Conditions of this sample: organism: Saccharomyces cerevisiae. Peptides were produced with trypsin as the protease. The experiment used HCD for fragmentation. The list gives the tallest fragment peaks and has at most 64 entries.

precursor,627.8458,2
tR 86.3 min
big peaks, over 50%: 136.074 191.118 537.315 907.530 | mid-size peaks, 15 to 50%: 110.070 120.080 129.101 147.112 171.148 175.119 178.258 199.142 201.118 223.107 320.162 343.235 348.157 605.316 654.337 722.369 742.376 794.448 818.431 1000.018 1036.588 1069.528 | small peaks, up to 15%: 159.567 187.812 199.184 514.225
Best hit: FAELFSREKK
Chance of being right: 90%
Molecular formula: C58H91N15O16 | Theoretical neutral mass: 1253.6768 Da | Mass error: +0.2 ppm | Bonds covered: 3 of 9 | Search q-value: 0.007 | Precursor neutral mass: 1253.677 Da | Residues whose order the peaks leave open: F1-E3, F5-K9
Labelled peaks: {"a2": 191.118, "y7": 907.530, "y6": 794.448, "y1": 147.112, "a3": 320.162, "immonium F": 120.080, "y1-H2O": 129.101, "b3": 348.157}